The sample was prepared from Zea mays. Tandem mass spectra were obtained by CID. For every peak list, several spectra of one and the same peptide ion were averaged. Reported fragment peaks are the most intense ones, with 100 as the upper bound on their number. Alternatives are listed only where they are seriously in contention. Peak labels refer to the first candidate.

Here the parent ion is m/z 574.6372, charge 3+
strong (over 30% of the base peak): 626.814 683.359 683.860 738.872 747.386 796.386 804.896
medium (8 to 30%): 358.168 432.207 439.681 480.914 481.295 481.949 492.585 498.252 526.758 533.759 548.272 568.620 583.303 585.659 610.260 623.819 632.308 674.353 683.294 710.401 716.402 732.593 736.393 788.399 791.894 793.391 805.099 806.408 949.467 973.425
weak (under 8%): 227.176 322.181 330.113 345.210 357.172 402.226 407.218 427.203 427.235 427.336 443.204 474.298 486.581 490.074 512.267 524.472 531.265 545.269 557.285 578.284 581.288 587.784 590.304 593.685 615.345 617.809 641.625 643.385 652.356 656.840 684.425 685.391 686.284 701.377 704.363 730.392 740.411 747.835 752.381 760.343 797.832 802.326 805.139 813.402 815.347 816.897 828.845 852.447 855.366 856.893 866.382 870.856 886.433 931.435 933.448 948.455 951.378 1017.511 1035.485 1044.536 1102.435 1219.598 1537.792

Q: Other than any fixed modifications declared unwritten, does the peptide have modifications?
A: Nope.

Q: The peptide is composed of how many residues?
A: Its length is 14 residues.

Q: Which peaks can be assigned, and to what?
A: 322.181 [y2], 357.172 [b3], 526.758 [y8^2], 548.272 [y4], 557.285 [b5], 568.620 [p-H2O^3], 583.303 [y9^2], 617.809 [y10-H2O^2], 626.814 [y10^2], 652.356 [b6-H2O], 674.353 [y11-H2O^2], 683.359 [y11^2], 683.860 [y11^2 iso1], 704.363 [y5], 738.872 [y12-NH3^2], 747.386 [y12^2], 796.386 [y13-NH3^2], 804.896 [y13^2], 948.455 [y7-NH3], 1035.485 [y8-NH3]

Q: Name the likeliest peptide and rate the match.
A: LDQLSLSNFRPEFR 99%

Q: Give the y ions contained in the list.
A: y2, y4, y5, y8, y9, y10, y11, y12 and y13.